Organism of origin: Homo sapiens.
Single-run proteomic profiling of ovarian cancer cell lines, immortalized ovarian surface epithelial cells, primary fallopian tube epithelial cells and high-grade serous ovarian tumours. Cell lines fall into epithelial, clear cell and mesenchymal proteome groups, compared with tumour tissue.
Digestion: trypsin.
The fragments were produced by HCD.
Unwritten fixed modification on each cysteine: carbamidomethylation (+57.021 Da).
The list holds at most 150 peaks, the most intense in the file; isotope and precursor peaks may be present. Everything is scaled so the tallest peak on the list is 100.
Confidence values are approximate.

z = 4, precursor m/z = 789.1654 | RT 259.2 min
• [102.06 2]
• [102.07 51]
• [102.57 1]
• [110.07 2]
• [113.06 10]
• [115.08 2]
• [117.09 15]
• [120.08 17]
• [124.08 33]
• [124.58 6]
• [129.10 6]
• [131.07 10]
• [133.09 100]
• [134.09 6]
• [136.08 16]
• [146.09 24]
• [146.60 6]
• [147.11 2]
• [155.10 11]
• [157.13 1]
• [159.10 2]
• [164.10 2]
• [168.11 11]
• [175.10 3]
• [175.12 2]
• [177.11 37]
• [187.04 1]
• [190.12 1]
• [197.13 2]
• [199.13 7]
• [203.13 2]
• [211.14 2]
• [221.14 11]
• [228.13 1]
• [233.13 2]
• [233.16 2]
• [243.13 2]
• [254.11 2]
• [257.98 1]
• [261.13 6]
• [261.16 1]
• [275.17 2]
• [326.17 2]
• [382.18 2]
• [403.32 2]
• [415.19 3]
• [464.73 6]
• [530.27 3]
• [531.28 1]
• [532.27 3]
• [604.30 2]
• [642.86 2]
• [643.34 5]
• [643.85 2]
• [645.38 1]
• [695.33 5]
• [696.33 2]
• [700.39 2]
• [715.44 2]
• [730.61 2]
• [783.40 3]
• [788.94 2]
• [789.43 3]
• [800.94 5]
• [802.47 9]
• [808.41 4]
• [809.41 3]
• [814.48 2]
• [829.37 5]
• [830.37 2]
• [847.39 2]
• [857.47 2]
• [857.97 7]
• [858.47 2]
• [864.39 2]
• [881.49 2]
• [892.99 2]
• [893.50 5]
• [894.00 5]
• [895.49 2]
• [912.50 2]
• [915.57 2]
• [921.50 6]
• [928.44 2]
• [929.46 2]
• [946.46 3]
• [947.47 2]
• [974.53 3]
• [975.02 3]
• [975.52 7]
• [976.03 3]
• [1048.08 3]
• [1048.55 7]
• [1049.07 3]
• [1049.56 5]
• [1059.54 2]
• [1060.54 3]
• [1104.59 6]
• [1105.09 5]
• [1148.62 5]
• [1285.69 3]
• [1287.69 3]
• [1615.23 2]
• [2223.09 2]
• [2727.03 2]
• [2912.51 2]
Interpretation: M(+15.99)LSSPVESVLFYAITTLHNLLLYQEGAK
Match confidence: 0.90
Runners-up: none
PTMs: oxidation on M1
Formula: C145H229N33O43S
Theoretical neutral mass: 3152.6468 Da
Precursor mass error: -4.5 ppm
Share of listed intensity explained: 24%
Taxon: Homo sapiens
Precursor neutral mass: 3152.632 Da
Residues whose order the peaks leave open: M1-L2, S3-S8, T15-L17, Q24-E25, G26-A27
Identified fragments: 147.11 is y1 | 275.17 is y3 | 532.27 is y5 | 695.33 is y6 | 808.41 is y7 | 921.50 is y8 | 1148.62 is y10 | 1285.69 is y11 | 643.34 is y11^2+ | 800.94 is y14^2+ | 857.47 is y15^2+ | 892.99 is y16^2+ | 974.53 is y17^2+ | 1048.08 is y18^2+ | 1104.59 is y19^2+ | 261.13 is b2 | 847.39 is b8 | 946.46 is b9 | 1059.54 is b10 | 1060.54 is b19^2+ | 129.10 is y1-H2O | 197.13 is b2-CH4SO | 829.37 is b8-H2O | 928.44 is b9-H2O | 233.13 is a2 | 326.17 is internal PVE | 382.18 is internal FYA | 102.06 is imm. E | 110.07 is imm. H | 120.08 is imm. F | 136.08 is imm. Y | 643.85 is y11^2+ isotope | 696.33 is y6 isotope | 809.41 is y7 isotope | 830.37 is b8-H2O isotope | 947.47 is b9 isotope | 975.02 is y17^2+ isotope | 1105.09 is y19^2+ isotope